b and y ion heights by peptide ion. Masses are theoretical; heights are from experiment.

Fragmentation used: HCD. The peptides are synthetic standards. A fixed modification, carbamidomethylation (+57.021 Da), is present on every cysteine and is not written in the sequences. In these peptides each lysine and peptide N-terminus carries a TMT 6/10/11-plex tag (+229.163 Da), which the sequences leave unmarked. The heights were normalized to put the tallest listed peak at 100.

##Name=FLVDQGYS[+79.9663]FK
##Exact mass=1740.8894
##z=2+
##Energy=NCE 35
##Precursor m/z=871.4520
Ion m/z	Height	annotation
1052.561	4.0	b7
889.498	7.0	b6
832.477	9.0	b5
704.418	37.0	b4
589.391	15.0	b3
523.344	13.0	y2
490.323	28.0	b2
377.239	30.0	b1
376.276	100.0	y1
$$$$

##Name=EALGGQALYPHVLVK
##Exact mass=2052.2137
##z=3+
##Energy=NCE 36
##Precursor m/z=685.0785
Ion m/z	Height	annotation
1132.620	49.0	b9
1084.672	4.0	y7
969.557	72.0	b8
921.608	53.0	y6
856.473	91.0	b7
839.480	5.0	b14++
824.556	19.0	y5
789.946	4.0	b13++
785.435	42.0	b6
733.404	5.0	b12++
687.497	64.0	y4
683.869	23.0	b11++
657.377	16.0	b5
600.355	15.0	b4
588.428	100.0	y3
543.334	24.0	b3
542.839	3.0	y7++
475.344	42.0	y2
461.308	31.0	y6++
430.250	7.0	b2
412.781	21.0	y5++
376.276	62.0	y1
359.213	9.0	b1
$$$$

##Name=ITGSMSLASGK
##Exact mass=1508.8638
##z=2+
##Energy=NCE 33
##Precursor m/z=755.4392
Ion m/z	Height	annotation
1167.624	80.0	y10
1134.603	5.0	b10
1077.581	15.0	b9
1066.576	34.0	y9
1009.555	13.0	y8
990.549	26.0	b8
922.523	19.0	y7
919.512	23.0	b7
806.428	32.0	b6
791.482	40.0	y6
719.396	27.0	b5
704.450	25.0	y5
591.366	52.0	y4
588.355	27.0	b4
520.329	56.0	y3
501.323	15.0	b3
444.302	31.0	b2
433.297	34.0	y2
376.276	27.0	y1
343.254	100.0	b1
$$$$

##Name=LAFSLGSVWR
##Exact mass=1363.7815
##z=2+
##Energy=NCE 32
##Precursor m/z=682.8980
Ion m/z	Height	annotation
1190.677	25.0	b9
1022.542	79.0	y9
1004.598	35.0	b8
951.505	33.0	y8
905.529	27.0	b7
818.497	12.0	b6
804.436	20.0	y7
761.476	14.0	b5
717.404	7.0	y6
648.392	14.0	b4
604.320	8.0	y5
561.360	14.0	b3
414.291	38.0	b2
361.198	9.0	y2
343.254	100.0	b1
175.119	82.0	y1
$$$$

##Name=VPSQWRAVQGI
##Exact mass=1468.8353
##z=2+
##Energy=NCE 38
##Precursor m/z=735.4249
Ion m/z	Height	annotation
1141.611	100.0	y10
1044.558	4.0	y9
957.526	2.0	y8
829.468	4.0	y7
827.461	3.0	b5
669.878	4.0	b10++
643.389	3.0	y6
641.382	18.0	b4
577.338	3.0	b8++
571.309	3.0	y10++
527.803	3.0	b7++
513.323	2.0	b3
492.285	8.0	b6++
329.239	85.0	b1
317.182	3.0	y3
189.123	1.0	y2
159.095	4.0	imm(W)
132.102	2.0	y1
$$$$

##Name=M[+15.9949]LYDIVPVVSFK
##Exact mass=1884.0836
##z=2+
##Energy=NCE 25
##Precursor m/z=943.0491
Ion m/z	Height	annotation
1508.893	9.0	y11
1395.808	11.0	y10
1275.722	8.0	b9
1232.745	13.0	y9
1117.718	35.0	y8
1004.634	26.0	y7
980.532	66.0	b6
905.566	100.0	y6
881.464	26.0	b5
808.513	2.0	y5
768.380	34.0	b4
709.445	9.0	y4
653.353	13.0	b3
610.376	24.0	y3
523.344	9.0	y2
490.290	13.0	b2
377.206	16.0	b1
376.276	15.0	y1
$$$$

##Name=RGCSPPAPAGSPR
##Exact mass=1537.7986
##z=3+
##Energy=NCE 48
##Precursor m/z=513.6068
Ion m/z	Height	annotation
955.498	4.0	b7
884.461	2.0	b6
849.458	9.0	y9
752.405	37.0	y8
690.355	12.0	b4
655.352	31.0	y7
603.323	9.0	b3
590.808	3.0	b10++
584.315	100.0	y6
562.298	5.0	b9++
526.779	4.0	b8++
487.262	59.0	y5
478.253	26.0	b7++
443.293	21.0	b2
442.734	38.0	b6++
425.233	2.0	y9++
416.225	33.0	y4
394.208	54.0	b5++
386.271	11.0	b1
359.204	7.0	y3
345.681	29.0	b4++
328.180	3.0	y7++
302.165	18.0	b3++
292.661	14.0	y6++
272.172	29.0	y2
222.150	12.0	b2++
193.639	9.0	b1++
175.119	30.0	y1
$$$$

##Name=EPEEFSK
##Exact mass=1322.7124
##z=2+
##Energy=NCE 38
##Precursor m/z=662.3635
Ion m/z	Height	annotation
965.514	62.0	y6
948.451	3.0	b6
868.461	5.0	y5
861.419	5.0	b5
739.419	14.0	y4
714.351	12.0	b4
610.376	21.0	y3
585.308	10.0	b3
483.261	5.0	y6++
463.308	21.0	y2
456.266	4.0	b2
376.276	17.0	y1
359.213	100.0	b1
$$$$

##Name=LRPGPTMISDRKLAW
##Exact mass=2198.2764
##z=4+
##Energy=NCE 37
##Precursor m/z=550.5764
Ion m/z	Height	annotation
773.934	25.0	y11++
725.408	50.0	y10++
674.884	50.0	y9++
649.360	75.0	b10++
609.364	50.0	y8++
552.822	25.0	y7++
548.331	25.0	b8++
491.789	25.0	b7++
451.792	100.0	y5++
250.181	50.0	b2++
205.097	25.0	y1
$$$$

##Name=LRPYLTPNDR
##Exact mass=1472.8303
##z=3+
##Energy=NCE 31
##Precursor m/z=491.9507
Ion m/z	Height	annotation
650.367	100.0	b9++
602.289	20.0	y5
501.242	40.0	y4
487.305	40.0	b6++
250.181	20.0	b2++
175.119	100.0	y1
$$$$

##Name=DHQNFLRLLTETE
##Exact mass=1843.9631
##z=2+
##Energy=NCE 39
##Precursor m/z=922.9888
Ion m/z	Height	annotation
1500.781	21.0	y12
1363.722	3.0	y11
1253.695	1.0	b8
1235.663	8.0	y10
1121.620	4.0	y9
984.510	6.0	b6
974.552	4.0	y8
871.426	8.0	b5
861.468	4.0	y7
849.462	3.0	b12++
798.938	5.0	b11++
734.417	3.0	b10++
724.358	16.0	b4
705.367	1.0	y6
683.893	5.0	b9++
627.351	9.0	b8++
610.315	17.0	b3
570.809	20.0	b7++
492.759	7.0	b6++
482.256	26.0	b2
345.197	100.0	b1
249.108	13.0	y2
148.060	10.0	y1
$$$$

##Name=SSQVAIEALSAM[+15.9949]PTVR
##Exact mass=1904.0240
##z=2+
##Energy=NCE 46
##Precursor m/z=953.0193
Ion m/z	Height	annotation
1128.646	3.0	b9
1015.562	17.0	b8
815.482	26.0	b6
702.398	83.0	b5
631.361	62.0	b4
532.293	100.0	b3
472.288	29.0	y4
404.234	41.0	b2
375.235	4.0	y3
317.202	37.0	b1
274.187	21.0	y2
175.119	73.0	y1
$$$$